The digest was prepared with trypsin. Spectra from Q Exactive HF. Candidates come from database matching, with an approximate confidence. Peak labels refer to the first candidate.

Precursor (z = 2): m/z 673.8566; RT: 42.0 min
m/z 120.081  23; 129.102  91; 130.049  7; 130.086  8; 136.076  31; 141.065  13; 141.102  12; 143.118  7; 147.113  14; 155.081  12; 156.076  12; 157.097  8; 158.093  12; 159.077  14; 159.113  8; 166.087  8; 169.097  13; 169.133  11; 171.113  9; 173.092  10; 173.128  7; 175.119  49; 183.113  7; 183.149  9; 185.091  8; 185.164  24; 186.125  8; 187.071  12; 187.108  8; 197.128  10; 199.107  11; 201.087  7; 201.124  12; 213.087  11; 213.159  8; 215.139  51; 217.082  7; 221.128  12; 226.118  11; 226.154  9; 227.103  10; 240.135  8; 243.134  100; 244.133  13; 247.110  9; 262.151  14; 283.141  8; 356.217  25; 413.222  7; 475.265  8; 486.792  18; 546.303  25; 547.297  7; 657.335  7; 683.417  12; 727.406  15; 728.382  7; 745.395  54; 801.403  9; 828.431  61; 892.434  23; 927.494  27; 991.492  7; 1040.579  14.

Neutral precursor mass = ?
First m/z − 1.00728, then × 2: 1345.699 Da.

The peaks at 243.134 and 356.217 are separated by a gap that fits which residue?
The match is leucine or isoleucine (L/I): gap 113.083, residue mass 113.084.

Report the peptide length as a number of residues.
The peptide is 12 residues long.

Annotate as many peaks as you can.
y1 +R 175.119
y2 +S 262.151
y4 +NV 475.265
y5 +A 546.303
y7 +AQ 745.395
y8 +M(+15.99) 892.434
y9 +V 991.492
b2 +IE 243.134
b3 +L 356.217
b7 801.403
y1-NH3 158.093
y6-NH3 657.335
y8-CH4SO 828.431
y9-CH4SO 927.494
y10-CH4SO 1040.579
a2 215.139

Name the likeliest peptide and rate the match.
IELVM(+15.99)AQANVSR (99%)

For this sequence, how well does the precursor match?
Error in ppm: -2.8 (calculated m/z 673.8585).

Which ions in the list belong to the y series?
y1, y2, y4, y5, y7, y8 and y9.

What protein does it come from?
Nascent polypeptide-associated complex subunit alpha (egd2, Q4WD81, Aspergillus fumigatus), residues 170 to 181 (shared; other genes: 3).